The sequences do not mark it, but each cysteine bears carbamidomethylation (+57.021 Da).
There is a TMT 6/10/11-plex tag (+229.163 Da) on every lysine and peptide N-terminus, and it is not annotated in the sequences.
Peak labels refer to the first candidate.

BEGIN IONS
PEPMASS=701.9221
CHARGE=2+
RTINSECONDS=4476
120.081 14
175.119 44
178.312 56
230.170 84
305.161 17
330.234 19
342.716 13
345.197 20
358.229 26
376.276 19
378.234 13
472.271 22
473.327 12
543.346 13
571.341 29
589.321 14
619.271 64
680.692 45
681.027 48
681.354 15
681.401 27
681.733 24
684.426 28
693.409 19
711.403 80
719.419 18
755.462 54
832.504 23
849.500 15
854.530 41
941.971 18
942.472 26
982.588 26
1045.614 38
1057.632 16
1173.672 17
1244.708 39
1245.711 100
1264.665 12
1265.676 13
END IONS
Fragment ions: imm. F = 120.081, y1 = 175.119, intact tag = 230.170, y2-17 = 305.161, a1 = 330.234, b1 = 358.229, b2 = 472.271, a3 = 543.346, b3 = 571.341, b4 = 684.426, precursor-17^2 = 693.409, y6 = 719.419, b5 = 755.462, y7 = 832.504, b6 = 854.530, b7 = 982.588, y9 = 1045.614
ID: QNVLAVQVFR 99%
Modified residues: only the fixed ones
Chemical formula: C61[13C]4H108N17[15N]O16
Calculated monoisotopic mass: 1401.8295 Da
Mass error: +0.1 ppm
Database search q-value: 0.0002
Residues whose order the peaks leave open: V8-F9

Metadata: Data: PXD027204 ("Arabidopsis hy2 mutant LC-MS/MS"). The sample derives from Arabidopsis thaliana. The study asks how the phytochromobilin synthase gene HY2 takes part in the salt stress response of Arabidopsis. Seedlings of wild type (Col-4) and the hy2 mutant were treated with 200 mM NaCl or water (mock) for 5 h. Proteins were compared by TMT6-labelled quantitative proteomics with peptide pre-fractionation. The sample: strain: Col-4; material: seedlings; genotype: wild type; medium: half-strength Murashige and Skoog, 1% sucrose, agar; fraction: 5. Digested with trypsin. These are HCD spectra acquired on Orbitrap Fusion Lumos.